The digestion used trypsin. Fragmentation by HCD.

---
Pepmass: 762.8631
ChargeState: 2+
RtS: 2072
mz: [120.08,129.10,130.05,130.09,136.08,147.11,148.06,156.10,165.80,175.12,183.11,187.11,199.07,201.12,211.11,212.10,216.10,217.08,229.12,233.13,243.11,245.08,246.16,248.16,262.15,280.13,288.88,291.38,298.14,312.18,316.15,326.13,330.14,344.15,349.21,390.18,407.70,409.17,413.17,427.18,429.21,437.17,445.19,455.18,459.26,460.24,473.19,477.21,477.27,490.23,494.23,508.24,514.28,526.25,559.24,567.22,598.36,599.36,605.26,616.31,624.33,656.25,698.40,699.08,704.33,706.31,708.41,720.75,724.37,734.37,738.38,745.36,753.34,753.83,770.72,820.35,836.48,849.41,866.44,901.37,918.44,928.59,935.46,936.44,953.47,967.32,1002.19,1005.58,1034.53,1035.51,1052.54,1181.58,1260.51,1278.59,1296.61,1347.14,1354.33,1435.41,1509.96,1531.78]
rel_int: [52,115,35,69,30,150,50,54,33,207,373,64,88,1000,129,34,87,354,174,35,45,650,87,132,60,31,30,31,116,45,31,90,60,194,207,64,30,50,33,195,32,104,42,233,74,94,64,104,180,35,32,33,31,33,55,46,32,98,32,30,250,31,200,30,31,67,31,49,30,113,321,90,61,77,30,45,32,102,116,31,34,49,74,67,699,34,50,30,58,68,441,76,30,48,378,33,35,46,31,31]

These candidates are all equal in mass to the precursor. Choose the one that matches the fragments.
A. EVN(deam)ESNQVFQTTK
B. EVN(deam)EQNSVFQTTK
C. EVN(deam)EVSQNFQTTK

EVN(deam)EVSQNFQTTK, listed as C.

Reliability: 0.99
Fragment assignments: imm(F) at 120.08, y1-H2O at 129.10, y1-NH3 at 130.09, y1 at 147.11, internal VS at 187.11, a2 at 201.12, b2-H2O at 211.11, internal SQ at 216.10, internal N(deam)E-CO at 217.08, b2 at 229.12, internal QN at 243.11, internal N(deam)E at 245.08, y2 at 248.16, a3 at 316.15, b3-H2O at 326.13, internal SQN at 330.14, b3 at 344.15, y3 at 349.21, internal QNF at 390.18, internal VSQN at 429.21, a4 at 445.19, b4-H2O at 455.18, y4-H2O at 459.26, y4-NH3 at 460.24, b4 at 473.19, internal SQNF at 477.21, y4 at 477.27, y5 at 624.33, y6 at 738.38, y7-NH3 at 849.41, y7 at 866.44, y8-H2O at 935.46, y8-NH3 at 936.44, y8 at 953.47, y9-H2O at 1034.53, y9-NH3 at 1035.51, y9 at 1052.54, y10 at 1181.58, y11-H2O at 1278.59, y11 at 1296.61